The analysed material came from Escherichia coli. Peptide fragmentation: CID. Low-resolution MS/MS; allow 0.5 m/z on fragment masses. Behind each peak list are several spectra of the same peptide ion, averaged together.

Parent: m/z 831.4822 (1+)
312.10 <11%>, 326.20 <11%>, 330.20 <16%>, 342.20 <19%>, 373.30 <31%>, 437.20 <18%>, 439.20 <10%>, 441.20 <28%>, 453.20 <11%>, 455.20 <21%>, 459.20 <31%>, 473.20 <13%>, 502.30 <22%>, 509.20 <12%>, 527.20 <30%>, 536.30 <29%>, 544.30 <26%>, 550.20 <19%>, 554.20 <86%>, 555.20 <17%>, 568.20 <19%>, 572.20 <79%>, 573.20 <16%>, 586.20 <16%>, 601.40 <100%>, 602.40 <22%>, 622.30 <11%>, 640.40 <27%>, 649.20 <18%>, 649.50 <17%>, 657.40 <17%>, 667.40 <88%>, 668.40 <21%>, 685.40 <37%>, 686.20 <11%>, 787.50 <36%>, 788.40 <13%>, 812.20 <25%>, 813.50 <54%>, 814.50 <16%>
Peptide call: TEVELLK [0.99]
PTMs: none
Share of listed intensity explained: 63%
Bonds covered: 5 of 6
Protein match: DNA-directed RNA polymerase subunit alpha (rpoA, P0A7Z4)
Stretches of unproven order: T1-E2
Matched peaks: {"b3": 330.20, "y3": 373.30, "b4-H2O": 441.20, "b4": 459.20, "y4": 502.30, "a5": 544.30, "b5-H2O": 554.20, "b5-H2O isotope": 555.20, "b5": 572.20, "b5 isotope": 573.20, "y5": 601.40, "y5 isotope": 602.40, "a6": 657.40, "b6-H2O": 667.40, "b6-H2O isotope": 668.40, "b6": 685.40, "parent-H2O": 813.50}